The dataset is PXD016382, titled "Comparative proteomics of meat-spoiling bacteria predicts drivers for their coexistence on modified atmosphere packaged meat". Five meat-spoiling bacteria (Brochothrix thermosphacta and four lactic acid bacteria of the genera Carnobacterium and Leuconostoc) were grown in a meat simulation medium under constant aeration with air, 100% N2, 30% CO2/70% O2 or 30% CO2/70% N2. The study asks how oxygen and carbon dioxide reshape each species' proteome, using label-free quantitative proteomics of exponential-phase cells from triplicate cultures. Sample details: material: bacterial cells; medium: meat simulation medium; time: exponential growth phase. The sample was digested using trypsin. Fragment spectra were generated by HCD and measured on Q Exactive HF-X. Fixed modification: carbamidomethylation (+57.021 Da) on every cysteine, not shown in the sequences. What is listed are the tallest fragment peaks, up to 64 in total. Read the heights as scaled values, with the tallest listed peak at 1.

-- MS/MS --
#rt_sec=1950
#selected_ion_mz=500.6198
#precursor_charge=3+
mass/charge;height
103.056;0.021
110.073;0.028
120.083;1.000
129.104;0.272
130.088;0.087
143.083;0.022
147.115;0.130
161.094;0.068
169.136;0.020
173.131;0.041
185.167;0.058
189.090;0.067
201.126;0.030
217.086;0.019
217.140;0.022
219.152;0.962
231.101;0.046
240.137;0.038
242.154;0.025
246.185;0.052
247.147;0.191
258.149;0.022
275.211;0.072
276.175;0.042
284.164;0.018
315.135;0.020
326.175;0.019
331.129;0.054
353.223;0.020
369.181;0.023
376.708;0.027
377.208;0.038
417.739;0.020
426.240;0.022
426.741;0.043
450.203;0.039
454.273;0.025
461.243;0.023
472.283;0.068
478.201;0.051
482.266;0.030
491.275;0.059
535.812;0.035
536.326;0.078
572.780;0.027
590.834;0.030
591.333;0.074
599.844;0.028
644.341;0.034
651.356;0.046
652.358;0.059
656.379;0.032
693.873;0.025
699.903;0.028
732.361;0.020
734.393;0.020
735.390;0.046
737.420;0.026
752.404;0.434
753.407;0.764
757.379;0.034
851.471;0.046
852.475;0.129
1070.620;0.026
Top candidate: TSIQYGLKHPEVK, fairly high
Chemical formula: C68H110N18O20
Calculated monoisotopic mass: 1498.8144 Da
Mass error: +15.4 ppm
Intensity explained: 18%
Source protein: UTP--glucose-1-phosphate uridylyltransferase (galU, A0A2R7ZYQ2)
Taxon: Carnobacterium divergens
Order not fixed by the main ion series: G6-H9, P10-E11
Ions assigned: 110.073 = imm. H, 129.104 = y1-H2O, 130.088 = y1-NH3, 147.115 = y1, 161.094 = a2, 189.090 = b2, 246.185 = y2, 284.164 = b3-H2O, 454.273 = y8²⁺, 472.283 = y4, 535.812 = y9²⁺, 590.834 = y10-H2O²⁺, 591.333 = y5-H2O, 599.844 = y10²⁺, 656.379 = y11²⁺, 699.903 = y12²⁺, 1070.620 = y9
Probably co-isolated: FVTDNFKK, charge 2, m/z 499.78; its peaks: 247.147 = b2, 275.211 = y2, 536.326 = y4, 651.356 = y5, 752.404 = y6, 851.471 = y7